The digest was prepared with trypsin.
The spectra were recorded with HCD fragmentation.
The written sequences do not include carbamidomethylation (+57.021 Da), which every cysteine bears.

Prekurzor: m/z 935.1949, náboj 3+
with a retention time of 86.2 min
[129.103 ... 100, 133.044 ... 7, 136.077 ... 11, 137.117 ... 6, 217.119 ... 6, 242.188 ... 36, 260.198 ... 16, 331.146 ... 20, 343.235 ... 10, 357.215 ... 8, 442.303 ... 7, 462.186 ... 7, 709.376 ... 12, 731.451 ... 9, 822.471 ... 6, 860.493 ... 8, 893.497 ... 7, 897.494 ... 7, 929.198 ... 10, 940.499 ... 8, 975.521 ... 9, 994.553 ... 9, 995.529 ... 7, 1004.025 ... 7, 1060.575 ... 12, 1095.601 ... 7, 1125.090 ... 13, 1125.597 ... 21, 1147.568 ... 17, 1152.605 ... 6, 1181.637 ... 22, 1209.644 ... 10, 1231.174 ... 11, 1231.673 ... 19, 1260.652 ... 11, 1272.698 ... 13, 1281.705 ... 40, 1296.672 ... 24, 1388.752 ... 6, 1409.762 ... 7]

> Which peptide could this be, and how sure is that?
LKTVLELQYVLDKLGDDEVRTDLK
Estimated confidence: 99%
Other possibilities: nothing close

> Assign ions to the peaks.
129.103 is y1-H2O, 136.077 is imm(Y), 242.188 is b2, 260.198 is y2, 343.235 is b3, 357.215 is y3-H2O, 442.303 is b4, 731.451 is y6, 860.493 is y7, 897.494 is y23^3, 929.198 is precursor-H2O^3, 975.521 is y8, 995.529 is y17-NH3^2, 1004.025 is y17^2, 1060.575 is y18^2, 1125.090 is y19^2, 1125.597 is y19^2 iso1, 1147.568 is y10, 1181.637 is y20^2, 1231.174 is y21^2, 1231.673 is y21^2 iso1, 1260.652 is y11, 1272.698 is b22^2, 1281.705 is y22^2, 1388.752 is y12